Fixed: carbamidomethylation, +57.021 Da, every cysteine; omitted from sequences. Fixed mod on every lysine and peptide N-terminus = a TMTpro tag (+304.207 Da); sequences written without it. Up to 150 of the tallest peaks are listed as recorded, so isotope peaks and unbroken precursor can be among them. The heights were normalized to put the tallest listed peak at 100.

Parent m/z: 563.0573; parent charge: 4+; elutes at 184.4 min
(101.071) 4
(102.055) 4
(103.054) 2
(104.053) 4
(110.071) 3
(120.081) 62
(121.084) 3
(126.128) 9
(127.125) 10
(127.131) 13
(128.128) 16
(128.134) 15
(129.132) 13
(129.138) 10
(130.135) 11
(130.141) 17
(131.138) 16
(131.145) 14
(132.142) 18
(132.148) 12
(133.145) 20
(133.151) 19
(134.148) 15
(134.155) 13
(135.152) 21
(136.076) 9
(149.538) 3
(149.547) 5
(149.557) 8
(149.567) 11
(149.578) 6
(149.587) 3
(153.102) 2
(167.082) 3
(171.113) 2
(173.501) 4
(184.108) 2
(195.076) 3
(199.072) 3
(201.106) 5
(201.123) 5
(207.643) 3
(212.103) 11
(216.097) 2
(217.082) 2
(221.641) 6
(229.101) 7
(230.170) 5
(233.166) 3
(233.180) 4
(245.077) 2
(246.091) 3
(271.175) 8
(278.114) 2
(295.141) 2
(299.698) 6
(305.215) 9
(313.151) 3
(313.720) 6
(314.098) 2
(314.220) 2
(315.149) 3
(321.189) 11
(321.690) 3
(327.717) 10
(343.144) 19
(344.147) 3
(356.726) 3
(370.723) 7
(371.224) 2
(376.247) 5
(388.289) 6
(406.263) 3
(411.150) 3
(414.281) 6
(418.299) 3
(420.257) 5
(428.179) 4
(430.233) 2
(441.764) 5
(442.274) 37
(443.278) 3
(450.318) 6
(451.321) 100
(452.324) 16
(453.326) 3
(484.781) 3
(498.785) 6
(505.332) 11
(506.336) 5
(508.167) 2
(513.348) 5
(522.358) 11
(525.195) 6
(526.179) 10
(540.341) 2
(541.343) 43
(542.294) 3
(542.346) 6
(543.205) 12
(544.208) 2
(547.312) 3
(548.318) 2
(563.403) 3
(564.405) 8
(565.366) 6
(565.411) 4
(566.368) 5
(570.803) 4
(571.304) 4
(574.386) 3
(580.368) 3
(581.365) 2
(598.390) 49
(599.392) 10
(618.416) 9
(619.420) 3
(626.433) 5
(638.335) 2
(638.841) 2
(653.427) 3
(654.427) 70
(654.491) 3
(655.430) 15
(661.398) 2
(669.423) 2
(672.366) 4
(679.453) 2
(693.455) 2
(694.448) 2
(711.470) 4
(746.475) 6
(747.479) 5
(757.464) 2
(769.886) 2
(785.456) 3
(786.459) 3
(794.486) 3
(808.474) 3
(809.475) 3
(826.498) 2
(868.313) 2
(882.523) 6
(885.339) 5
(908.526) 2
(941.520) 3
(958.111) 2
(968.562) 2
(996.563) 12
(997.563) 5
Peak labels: 104.053 (imm(M)), 110.071 (imm(H)), 120.081 (imm(F)), 121.084 (imm(F) M+1), 126.128 (reporter ion), 127.125 (reporter ion), 127.131 (reporter ion), 128.128 (reporter ion), 128.134 (reporter ion), 129.132 (reporter ion), 129.138 (reporter ion), 130.135 (reporter ion), 130.141 (reporter ion), 131.138 (reporter ion), 131.145 (reporter ion), 132.142 (reporter ion), 132.148 (reporter ion), 133.145 (reporter ion), 133.151 (reporter ion), 134.148 (reporter ion), 134.155 (reporter ion), 135.152 (reporter ion), 184.108 (int(NP-CO)), 199.072 (int(TD-H2O)), 201.106 (int(PM-CO)), 212.103 (int(NP)), 216.097 (int(NT)), 217.082 (int(TD)), 221.641 (b1 2+), 229.101 (int(PM)), 246.091 (int(MN)), 271.175 (b2 2+), 295.141 (int(PNT-H2O)), 299.698 (y2 2+), 305.215 (intact tag), 313.151 (int(PNT)), 327.717 (b3 2+), 343.144 (int(PMN)), 344.147 (int(DDL)), 376.247 (b4 2+), 414.281 (a1), 428.179 (int(PNTD)), 441.764 (b5 2+), 442.274 (b1), 443.278 (b1 M+1), 451.321 (y1), 452.324 (y1 M+1), 453.326 (y1 M+2), 498.785 (b6 2+), 513.348 (a2), 541.343 (b2), 542.346 (b2 M+1), 543.205 (int(PNTDD)), 544.208 (int(PNTDD) M+1), 547.312 (b7 2+), 598.390 (y2), 599.392 (y2 M+1), 626.433 (a3), 654.427 (b3), 655.430 (b3 M+1), 694.448 (y3-NH3), 711.470 (y3), 769.886 (b11 2+), 826.498 (y4), 882.523 (b5), 941.520 (y5), 968.562 (a6), 996.563 (b6), 997.563 (b6 M+1)
Ranked matches:
#1 HVIPMNPNTDDLFK	90%
Mods: only the fixed ones
Elemental formula: C89[13C]14H163N21[15N]4O28S
Error: -7.6 ppm
Bonds covered: 12 of 13
Protein match: Plastin-3 (Pls3, Q99K51)
Protein positions: 145-158
Neutral mass: 2248.200 Da
Stretches of unproven order: N8-T9

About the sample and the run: In terms of species, the sample is from Mus musculus. Digestion was done with trypsin. Peptides were fragmented with HCD and the spectra were recorded on Orbitrap Fusion.